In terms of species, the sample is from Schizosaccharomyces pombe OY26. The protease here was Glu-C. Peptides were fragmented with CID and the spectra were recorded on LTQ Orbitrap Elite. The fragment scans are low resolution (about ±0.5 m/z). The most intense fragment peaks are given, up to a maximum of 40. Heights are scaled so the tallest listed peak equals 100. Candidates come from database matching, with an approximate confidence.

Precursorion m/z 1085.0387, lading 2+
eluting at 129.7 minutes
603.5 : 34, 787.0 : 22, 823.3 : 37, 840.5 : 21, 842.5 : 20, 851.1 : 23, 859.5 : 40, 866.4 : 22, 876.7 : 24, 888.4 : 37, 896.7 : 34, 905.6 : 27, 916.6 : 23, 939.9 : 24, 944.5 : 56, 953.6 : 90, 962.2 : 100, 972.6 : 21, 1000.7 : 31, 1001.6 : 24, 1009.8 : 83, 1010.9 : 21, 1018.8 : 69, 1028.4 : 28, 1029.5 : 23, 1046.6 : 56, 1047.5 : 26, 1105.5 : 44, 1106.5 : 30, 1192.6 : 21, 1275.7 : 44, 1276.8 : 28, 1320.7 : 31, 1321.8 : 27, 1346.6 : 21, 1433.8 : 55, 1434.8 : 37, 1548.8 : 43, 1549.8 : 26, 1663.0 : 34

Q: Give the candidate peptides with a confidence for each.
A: GFSDLTSDAGLKQLNDFLLD 99%

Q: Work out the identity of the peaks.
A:
603.5,b6-H2O
823.3,b8
866.4,a9
876.7,b9-H2O
905.6,b17++
939.9,y17++
962.2,b18++
1018.8,b19++
1046.6,b11-H2O
1047.5,b11-H2O M+1
1105.5,y9
1106.5,y9 M+1
1192.6,b12
1275.7,y11
1276.8,y11 M+1
1320.7,b13
1321.8,b13 M+1
1346.6,y12
1433.8,b14
1434.8,b14 M+1
1548.8,y14
1549.8,y14 M+1
1663.0,b16